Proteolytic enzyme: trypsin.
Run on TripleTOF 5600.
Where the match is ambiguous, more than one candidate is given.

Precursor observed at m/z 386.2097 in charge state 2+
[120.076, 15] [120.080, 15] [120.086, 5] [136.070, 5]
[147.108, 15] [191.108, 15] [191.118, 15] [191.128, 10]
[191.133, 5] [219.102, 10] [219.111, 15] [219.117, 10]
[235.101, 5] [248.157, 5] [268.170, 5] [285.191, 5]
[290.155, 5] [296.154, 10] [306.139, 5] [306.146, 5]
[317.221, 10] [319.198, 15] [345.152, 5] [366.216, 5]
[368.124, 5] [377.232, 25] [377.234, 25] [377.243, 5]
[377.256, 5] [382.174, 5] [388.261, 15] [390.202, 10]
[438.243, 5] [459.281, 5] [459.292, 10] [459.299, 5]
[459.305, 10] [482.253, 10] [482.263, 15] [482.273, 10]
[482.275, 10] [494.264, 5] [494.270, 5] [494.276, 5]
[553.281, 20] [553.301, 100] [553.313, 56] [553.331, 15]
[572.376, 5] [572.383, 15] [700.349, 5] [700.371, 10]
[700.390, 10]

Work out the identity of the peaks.
120.080 F immonium; 191.118 a2; 219.111 b2; 248.157 y2; 290.155 b3; 306.146 AYA internal; 319.198 y3; 482.263 y4; 553.301 y5; 700.371 y6

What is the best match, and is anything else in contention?
AFAYATK 0.95

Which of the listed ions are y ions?
y2, y3, y4, y5 and y6.

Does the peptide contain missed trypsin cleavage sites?
There are none.

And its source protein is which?
Chlorophyll a-b binding protein, chloroplastic (LhcII-4, Q93VE0), residues 246 to 252; it is shared, with other genes numbering 2.